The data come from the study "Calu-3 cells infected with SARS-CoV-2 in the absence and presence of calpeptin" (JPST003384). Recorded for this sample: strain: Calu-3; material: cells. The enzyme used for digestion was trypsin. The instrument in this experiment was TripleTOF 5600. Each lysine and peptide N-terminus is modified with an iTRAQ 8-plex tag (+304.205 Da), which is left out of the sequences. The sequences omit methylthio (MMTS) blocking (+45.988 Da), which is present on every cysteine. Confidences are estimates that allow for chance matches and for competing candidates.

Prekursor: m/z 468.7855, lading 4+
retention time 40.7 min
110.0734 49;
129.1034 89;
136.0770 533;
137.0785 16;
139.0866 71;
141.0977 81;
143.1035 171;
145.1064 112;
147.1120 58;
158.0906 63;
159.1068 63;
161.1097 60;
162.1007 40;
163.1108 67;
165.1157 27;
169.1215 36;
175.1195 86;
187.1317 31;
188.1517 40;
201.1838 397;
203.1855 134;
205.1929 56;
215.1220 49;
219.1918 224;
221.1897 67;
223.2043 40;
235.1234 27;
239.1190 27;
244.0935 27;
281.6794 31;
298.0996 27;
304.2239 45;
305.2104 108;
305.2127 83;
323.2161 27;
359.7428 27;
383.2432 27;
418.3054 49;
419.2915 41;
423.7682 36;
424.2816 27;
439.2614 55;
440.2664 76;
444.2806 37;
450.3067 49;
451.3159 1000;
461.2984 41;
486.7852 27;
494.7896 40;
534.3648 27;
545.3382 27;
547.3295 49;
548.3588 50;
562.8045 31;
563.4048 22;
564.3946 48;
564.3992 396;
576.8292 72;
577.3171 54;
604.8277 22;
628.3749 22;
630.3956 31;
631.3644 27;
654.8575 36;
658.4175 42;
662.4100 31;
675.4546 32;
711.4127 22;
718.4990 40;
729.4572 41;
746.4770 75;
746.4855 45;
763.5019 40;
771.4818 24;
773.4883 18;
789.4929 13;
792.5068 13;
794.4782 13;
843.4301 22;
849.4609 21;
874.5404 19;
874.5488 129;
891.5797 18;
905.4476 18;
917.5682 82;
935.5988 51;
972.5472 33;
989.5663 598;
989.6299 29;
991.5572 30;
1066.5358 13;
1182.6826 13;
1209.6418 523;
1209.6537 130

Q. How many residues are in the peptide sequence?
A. 11 residues in total.

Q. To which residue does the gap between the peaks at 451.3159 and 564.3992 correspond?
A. That is a gap of 113.0833, so it matches leucine or isoleucine (L/I) (residue mass 113.0841).

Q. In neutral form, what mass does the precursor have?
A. First m/z − 1.00728, then × 4: 1871.113 Da.

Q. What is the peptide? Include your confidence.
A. RTIAQDYGVLK
Reliability: confident

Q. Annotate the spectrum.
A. imm(Y) (136.0770), imm(Y) M+1 (137.0785), QD internal (244.0935), b2++ (281.6794), whole tag (305.2127), y1 (451.3159), a2 (534.3648), b2-NH3 (545.3382), y2 (564.3992), b7++ (576.8292), b9++ (654.8575), b3-NH3 (658.4175), b3 (675.4546), b10++ (711.4127), b4-NH3 (729.4572), b4 (746.4855), b5 (874.5404), b6-NH3 (972.5472), b6 (989.5663), b8 (1209.6537)

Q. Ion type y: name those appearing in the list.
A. y1 and y2.